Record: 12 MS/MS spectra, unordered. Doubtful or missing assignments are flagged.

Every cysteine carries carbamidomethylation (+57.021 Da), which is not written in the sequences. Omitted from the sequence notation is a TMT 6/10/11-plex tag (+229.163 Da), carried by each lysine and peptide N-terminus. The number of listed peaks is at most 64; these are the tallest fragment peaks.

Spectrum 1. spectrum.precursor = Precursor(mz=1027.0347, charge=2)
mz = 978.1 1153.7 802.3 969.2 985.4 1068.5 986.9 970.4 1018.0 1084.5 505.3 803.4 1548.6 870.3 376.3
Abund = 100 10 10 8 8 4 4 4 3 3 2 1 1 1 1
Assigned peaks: [(376.3, "y1"), (505.3, "y2"), (802.3, "y5"), (969.2, "y6"), (1068.5, "y7"), (870.3, "b7"), (985.4, "b8"), (1084.5, "b9"), (1548.6, "b13"), (1153.7, "b10-98"), (978.1, "prec-98^2"), (1018.0, "prec-18^2"), (803.4, "y5 13C")]
Leading candidate: GVVTNGLDVS(ph)PAEEK, probable, 90%
Chemical formula: C80[13C]8H148N19[15N]2O32P; Error: +0.1 ppm; Bonds covered: 6 of 14; Protein match: Neurofilament medium polypeptide (Nefm, P08553); Species: Mus musculus; Residues the ladder does not order: G1-L7, P11-E13

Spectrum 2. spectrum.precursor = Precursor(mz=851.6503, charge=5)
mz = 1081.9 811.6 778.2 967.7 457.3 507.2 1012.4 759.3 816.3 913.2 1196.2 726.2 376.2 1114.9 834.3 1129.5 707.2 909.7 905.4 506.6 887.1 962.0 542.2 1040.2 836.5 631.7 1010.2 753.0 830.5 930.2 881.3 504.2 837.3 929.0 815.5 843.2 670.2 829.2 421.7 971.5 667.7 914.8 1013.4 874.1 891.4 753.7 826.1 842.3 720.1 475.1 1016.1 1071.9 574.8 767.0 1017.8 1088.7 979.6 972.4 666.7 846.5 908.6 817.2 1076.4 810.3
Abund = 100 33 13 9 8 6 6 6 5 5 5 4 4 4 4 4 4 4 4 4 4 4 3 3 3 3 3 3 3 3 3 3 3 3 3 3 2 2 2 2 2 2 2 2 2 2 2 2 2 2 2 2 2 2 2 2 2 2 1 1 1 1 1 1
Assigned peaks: [(778.2, "y21^3"), (1081.9, "y29^3"), (542.2, "b3"), (670.2, "b4"), (913.2, "b7"), (1012.4, "b8"), (1013.4, "b8 13C")]
Leading candidate: QALQGDAVPVFDLLILGVGPDGHTCSLFPDHPLLQER, probable, 90%
Chemical formula: C189[13C]4H302N49[15N]O56S; Error: +0.1 ppm; Bonds covered: 5 of 36; Protein match: 6-phosphogluconolactonase (Pgls, Q9CQ60); Species: Mus musculus; Residues the ladder does not order: Q1-L3, G5-A7, P9-L16, G17-R37

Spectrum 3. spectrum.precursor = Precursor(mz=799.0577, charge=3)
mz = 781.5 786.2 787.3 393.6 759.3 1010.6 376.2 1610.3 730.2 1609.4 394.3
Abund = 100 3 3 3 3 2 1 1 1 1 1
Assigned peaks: [(376.2, "y1"), (786.2, "y5"), (393.6, "y5^2"), (730.2, "b4")]
Leading candidate: WSNIYEDNGDDAPQNAK, uncertain, 60%

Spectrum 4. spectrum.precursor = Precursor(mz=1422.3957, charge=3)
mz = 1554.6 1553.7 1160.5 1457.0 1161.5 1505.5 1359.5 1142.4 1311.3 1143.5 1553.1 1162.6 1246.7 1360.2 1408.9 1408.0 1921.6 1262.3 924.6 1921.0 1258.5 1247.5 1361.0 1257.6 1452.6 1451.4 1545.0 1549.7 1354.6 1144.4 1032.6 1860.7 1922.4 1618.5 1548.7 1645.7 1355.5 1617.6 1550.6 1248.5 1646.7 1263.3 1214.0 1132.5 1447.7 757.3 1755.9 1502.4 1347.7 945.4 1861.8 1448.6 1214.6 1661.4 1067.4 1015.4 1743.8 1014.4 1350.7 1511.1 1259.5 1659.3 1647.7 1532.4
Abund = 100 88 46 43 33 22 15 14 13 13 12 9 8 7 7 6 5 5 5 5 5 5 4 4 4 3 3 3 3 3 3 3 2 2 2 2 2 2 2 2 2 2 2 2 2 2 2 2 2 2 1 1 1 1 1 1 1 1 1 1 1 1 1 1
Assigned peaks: [(1246.7, "y9"), (1262.3, "y21^2"), (1359.5, "y23^2"), (1408.0, "y24^2"), (1553.7, "y27^2"), (1032.6, "b8"), (1160.5, "b9"), (1257.6, "b10"), (1354.6, "b11"), (1548.7, "b13"), (1645.7, "b14"), (1142.4, "b9-18"), (1549.7, "b28-18^2"), (1161.5, "b9 13C"), (1247.5, "y9 13C"), (1355.5, "b11 13C"), (1646.7, "b14 13C")]
Leading candidate: ALDEVTSSQPPPPPPPPPPTQEAQETTPSLDEELSK, probable, 90%
Chemical formula: C182[13C]8H300N42[15N]2O66; Error: -0.6 ppm; Bonds covered: 9 of 35; Protein match: Drebrin (Dbn1, Q9QXS6); Species: Mus musculus; Residues the ladder does not order: A1-S8, P16-T27, P28-K36

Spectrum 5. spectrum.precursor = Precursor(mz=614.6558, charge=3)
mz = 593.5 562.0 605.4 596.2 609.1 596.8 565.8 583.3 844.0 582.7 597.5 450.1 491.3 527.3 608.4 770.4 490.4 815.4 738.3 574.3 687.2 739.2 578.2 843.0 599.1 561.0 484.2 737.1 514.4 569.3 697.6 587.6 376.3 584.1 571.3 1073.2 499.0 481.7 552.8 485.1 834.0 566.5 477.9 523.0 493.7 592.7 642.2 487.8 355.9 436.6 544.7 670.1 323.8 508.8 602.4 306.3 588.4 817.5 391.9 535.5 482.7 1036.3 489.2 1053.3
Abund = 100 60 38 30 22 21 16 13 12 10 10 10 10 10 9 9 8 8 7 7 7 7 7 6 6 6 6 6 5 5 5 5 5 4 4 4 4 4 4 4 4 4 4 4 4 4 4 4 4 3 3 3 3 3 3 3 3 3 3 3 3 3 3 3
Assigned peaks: [(815.4, "y6"), (450.1, "b5^2"), (770.4, "b10^2")]
Leading candidate: RQEQQQQQQQQR, probable, 90%
Chemical formula: C70[13C]4H125N28[15N]O26; Error: +0.0 ppm; Bonds covered: 3 of 11; Protein match: Bromodomain-containing protein 4 (Brd4, Q9ESU6); Species: Mus musculus; Residues the ladder does not order: R1-Q5, Q11-R12

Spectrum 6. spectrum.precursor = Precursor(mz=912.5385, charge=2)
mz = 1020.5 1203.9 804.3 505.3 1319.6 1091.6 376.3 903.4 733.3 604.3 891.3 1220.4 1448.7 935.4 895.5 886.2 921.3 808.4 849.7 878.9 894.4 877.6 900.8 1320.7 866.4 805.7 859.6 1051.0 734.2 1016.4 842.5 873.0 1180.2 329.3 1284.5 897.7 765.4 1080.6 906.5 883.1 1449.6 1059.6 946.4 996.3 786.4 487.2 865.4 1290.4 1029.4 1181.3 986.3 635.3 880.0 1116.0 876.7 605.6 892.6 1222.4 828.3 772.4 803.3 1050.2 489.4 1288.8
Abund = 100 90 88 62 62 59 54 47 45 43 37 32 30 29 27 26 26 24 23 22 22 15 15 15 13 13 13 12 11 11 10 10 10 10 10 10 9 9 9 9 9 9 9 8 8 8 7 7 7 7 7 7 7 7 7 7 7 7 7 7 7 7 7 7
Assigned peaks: [(376.3, "y1"), (489.4, "y2"), (772.4, "y5"), (859.6, "y6"), (1059.6, "y8"), (329.3, "b1"), (605.6, "b3"), (765.4, "b4"), (1448.7, "b11"), (1091.6, "b8-18"), (903.4, "prec-18^2"), (1449.6, "b11 13C")]
Leading candidate: VFECISSGIILK, secure, 99%
Chemical formula: C78[13C]8H144N16[15N]2O22S; Error: -0.4 ppm; Bonds covered: 7 of 11; Protein match: Zinc finger RNA-binding protein (Zfr, O88532); Species: Mus musculus; Residues the ladder does not order: F2-E3, I5-S6, G8-I10

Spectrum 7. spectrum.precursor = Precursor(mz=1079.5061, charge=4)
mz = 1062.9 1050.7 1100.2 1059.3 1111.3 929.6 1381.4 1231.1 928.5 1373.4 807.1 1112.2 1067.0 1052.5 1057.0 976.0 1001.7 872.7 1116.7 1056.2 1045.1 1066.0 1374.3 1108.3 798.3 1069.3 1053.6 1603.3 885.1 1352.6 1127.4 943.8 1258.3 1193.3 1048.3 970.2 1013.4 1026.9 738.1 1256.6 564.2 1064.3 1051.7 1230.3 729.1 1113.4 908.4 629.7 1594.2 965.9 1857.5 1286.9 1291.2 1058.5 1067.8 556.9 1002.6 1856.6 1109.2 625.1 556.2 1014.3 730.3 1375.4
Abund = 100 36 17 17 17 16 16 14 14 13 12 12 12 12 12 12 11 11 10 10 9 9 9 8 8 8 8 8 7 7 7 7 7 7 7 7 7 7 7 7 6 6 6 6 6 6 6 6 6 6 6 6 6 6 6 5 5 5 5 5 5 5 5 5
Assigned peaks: [(625.1, "y5"), (738.1, "y6"), (885.1, "y7"), (1111.3, "y9"), (556.2, "y9^2"), (1258.3, "y10"), (629.7, "y10^2"), (1373.4, "y11"), (908.4, "y16^2"), (965.9, "y17^2"), (1001.7, "y18^2"), (1059.3, "y19^2"), (1108.3, "y20^2"), (729.1, "b5"), (1056.2, "b8"), (1127.4, "b9"), (1256.6, "b10"), (1856.6, "b15"), (1100.2, "b18^2"), (798.3, "a6"), (1050.7, "b17^2 or y19-17^2"), (1112.2, "y9 13C"), (1374.3, "y11 13C"), (1857.5, "b15 13C")]
Leading candidate: SLGQNPTEAELQDMINEVDADGNGTIDFPEFLTM(ox)MAR, uncertain, 50% or SLGQNPTEAELQDMINEVDADGNGTIDFPEFLTMM(ox)AR, uncertain, 50%
Too few site-determining ions to place the modification firmly.

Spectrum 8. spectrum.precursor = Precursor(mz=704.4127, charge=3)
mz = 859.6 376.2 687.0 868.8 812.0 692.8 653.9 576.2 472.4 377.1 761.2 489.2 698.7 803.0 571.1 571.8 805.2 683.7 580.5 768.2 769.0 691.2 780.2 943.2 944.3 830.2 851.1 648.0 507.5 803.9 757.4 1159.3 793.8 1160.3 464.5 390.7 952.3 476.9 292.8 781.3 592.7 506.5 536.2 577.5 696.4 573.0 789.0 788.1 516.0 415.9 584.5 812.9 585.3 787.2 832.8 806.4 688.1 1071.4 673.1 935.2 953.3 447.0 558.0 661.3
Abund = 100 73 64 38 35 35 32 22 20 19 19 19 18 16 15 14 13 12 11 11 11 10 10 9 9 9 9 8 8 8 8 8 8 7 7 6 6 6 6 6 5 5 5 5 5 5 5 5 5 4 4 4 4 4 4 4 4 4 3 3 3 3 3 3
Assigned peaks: [(376.2, "y1"), (292.8, "y3^2"), (683.7, "y4"), (472.4, "b2"), (1071.4, "b9"), (868.8, "b15^2"), (859.6, "b15-18^2"), (698.7, "prec-18^3"), (377.1, "y1 13C")]
Leading candidate: IEGDVTLGGLFPVHAK, favoured, 70%

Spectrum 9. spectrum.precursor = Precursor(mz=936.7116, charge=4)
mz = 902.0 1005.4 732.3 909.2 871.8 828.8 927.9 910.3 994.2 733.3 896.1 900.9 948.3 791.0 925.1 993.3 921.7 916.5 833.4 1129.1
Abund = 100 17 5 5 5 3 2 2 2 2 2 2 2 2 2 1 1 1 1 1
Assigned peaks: [(732.3, "y5"), (1005.4, "y26^3"), (733.3, "y5 13C")]
Leading candidate: EEGGENRDQAQEDAQVAAEILEIADTPSGDK, uncertain, 60%

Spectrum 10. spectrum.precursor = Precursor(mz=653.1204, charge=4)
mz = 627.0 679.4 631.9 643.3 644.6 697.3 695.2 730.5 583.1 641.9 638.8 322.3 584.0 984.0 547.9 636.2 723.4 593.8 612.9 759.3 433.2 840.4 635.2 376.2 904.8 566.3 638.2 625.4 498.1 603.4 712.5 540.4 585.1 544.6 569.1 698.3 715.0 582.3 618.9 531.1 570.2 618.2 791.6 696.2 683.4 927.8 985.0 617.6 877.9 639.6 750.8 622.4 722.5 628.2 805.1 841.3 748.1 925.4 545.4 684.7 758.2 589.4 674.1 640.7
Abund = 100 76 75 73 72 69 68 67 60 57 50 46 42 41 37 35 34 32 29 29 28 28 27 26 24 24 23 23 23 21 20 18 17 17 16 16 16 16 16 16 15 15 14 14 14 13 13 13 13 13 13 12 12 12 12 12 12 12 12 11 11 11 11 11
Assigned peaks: [(376.2, "y1"), (433.2, "y2"), (643.3, "y4"), (322.3, "y4^2"), (593.8, "y9^2"), (622.4, "y10^2"), (679.4, "y12^2"), (723.4, "y13^2"), (712.5, "b12^2"), (748.1, "b13^2"), (877.9, "b15^2"), (984.0, "b17^2"), (625.4, "y4-18")]
Leading candidate: FMALICEASGGGAFLVLPLGK, probable, 90%
Chemical formula: C115[13C]8H199N25[15N]2O30S2; Error: -0.1 ppm; Bonds covered: 9 of 20; Protein match: Coronin-1A (Coro1a, O89053); Species: Mus musculus; Residues the ladder does not order: F1-A8, F14-L15, V16-L17, P18-L19

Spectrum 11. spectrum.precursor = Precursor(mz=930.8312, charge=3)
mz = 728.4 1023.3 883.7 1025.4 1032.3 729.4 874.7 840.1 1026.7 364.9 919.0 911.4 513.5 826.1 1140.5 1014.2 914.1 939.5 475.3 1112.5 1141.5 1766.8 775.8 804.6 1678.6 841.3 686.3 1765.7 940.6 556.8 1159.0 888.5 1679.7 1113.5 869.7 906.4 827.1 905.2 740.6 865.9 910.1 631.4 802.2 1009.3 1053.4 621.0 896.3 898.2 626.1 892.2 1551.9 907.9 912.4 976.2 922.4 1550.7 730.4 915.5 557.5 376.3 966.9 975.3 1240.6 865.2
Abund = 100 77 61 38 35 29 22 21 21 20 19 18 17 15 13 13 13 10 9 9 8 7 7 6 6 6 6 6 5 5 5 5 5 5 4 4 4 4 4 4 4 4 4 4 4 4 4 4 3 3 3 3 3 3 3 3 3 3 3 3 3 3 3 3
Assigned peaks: [(376.3, "y1"), (631.4, "y4"), (728.4, "y5"), (364.9, "y5^2"), (1025.4, "y8"), (513.5, "y8^2"), (1112.5, "y9"), (556.8, "y9^2"), (1240.6, "y11"), (826.1, "y17^2"), (898.2, "y19^2"), (976.2, "y21^2"), (475.3, "b3"), (686.3, "b6"), (939.5, "b9"), (1053.4, "b11"), (1140.5, "b12"), (1550.7, "b18"), (775.8, "b18^2"), (1678.6, "b20"), (1765.7, "b21"), (883.7, "b21^2"), (1032.3, "b24^2"), (1023.3, "b24-18^2"), (840.1, "b20^2 or b8"), (911.4, "y7-17 or a9"), (729.4, "y5 13C"), (940.6, "b9 13C"), (1113.5, "y9 13C"), (1141.5, "b12 13C"), (1551.9, "b18 13C"), (1679.7, "b20 13C"), (1766.8, "b21 13C")]
Leading candidate: TGSPGGPGVGGSPGGGAAGASPSLPPSAK, secure, 99%
Chemical formula: C114[13C]8H198N32[15N]2O40; Error: +0.1 ppm; Bonds covered: 13 of 28; Protein match: Cytoplasmic dynein 1 light intermediate chain 1 (Dync1li1, Q8R1Q8); Species: Mus musculus; Residues the ladder does not order: T1-S3, P4-G6, P7-G8, P13-A18, G19-A20, P22-L24, P26-A28

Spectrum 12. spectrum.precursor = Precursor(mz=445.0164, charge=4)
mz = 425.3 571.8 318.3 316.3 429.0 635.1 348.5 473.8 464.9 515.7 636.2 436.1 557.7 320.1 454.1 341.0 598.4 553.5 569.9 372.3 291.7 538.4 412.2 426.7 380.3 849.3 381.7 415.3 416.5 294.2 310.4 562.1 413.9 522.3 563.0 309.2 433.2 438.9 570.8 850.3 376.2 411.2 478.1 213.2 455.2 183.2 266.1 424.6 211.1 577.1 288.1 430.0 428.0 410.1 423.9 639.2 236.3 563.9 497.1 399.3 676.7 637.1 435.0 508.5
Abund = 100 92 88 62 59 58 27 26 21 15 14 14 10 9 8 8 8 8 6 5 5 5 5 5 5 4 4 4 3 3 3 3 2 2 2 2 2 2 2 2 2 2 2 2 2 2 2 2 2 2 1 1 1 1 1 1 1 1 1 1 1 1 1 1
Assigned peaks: [(425.3, "y3"), (538.4, "y4"), (635.1, "y5"), (318.3, "y5^2"), (569.9, "y10^2"), (598.4, "y11^2"), (454.1, "b2"), (291.7, "b3^2"), (320.1, "b4^2"), (849.3, "b6"), (473.8, "b7^2"), (522.3, "b8^2"), (571.8, "b9^2"), (436.1, "b2-18"), (464.9, "y8^2 or b7-18^2"), (455.2, "b2 13C"), (636.2, "y5 13C"), (850.3, "b6 13C")]
Leading candidate: SHQGPLPPVPLHLR, secure, 99%
Chemical formula: C79[13C]4H134N23[15N]O19; Error: +0.2 ppm; Bonds covered: 9 of 13; Protein match: ATPase WRNIP1 (Wrnip1, Q91XU0); Species: Mus musculus; Residues the ladder does not order: S1-H2, P5-L6, H12-R14

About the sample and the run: The sample was prepared from Mus musculus. The study asks how loss of sacsin, the protein mutated in the inherited cerebellar ataxia ARSACS, causes cellular deficits. Sacsin knockout and wild type human SH-SY5Y cells and mouse primary cortical neurons were profiled by proteome, phosphoproteome, kinome and surfaceome analyses. The single run here is a TMT-multiplexed primary neuron proteome search result that combines both genotypes. The peptides result from digestion with trypsin. Fragmentation | CID. Fragment masses are of low resolution, good to about 0.5 m/z.